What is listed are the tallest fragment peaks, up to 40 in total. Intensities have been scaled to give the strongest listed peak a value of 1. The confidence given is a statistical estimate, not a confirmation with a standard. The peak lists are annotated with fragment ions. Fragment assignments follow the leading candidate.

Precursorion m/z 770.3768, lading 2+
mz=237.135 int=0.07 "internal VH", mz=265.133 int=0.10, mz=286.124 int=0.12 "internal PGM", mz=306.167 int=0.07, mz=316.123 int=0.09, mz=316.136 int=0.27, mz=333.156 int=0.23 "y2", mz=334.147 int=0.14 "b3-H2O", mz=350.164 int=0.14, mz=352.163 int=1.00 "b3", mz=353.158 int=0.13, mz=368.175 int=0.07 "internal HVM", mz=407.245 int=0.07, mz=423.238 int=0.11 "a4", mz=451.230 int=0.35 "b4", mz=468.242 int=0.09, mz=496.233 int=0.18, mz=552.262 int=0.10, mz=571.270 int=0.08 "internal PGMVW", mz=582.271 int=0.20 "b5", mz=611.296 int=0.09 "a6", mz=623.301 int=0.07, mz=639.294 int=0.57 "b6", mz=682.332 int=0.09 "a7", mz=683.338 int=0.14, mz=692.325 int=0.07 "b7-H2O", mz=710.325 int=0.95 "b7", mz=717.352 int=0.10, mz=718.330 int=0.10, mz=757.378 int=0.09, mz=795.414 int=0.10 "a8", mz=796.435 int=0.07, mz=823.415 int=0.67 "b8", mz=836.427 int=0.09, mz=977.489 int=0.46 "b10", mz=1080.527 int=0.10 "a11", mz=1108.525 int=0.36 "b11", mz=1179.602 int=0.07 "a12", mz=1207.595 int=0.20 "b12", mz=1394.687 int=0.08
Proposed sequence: DVHVMGALPGMVWQ
P(correct): 99%
Alternative assignments: n/a
PTMs: none
Explained intensity: 76%
Bonds covered: 9 of 13
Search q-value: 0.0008
Observed mass: 1538.739 Da

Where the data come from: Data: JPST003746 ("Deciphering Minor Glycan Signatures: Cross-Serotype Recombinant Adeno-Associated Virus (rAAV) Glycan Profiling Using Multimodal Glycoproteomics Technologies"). The protease here was Asp-N. Spectrometer: timsTOF fleX MALDI-2.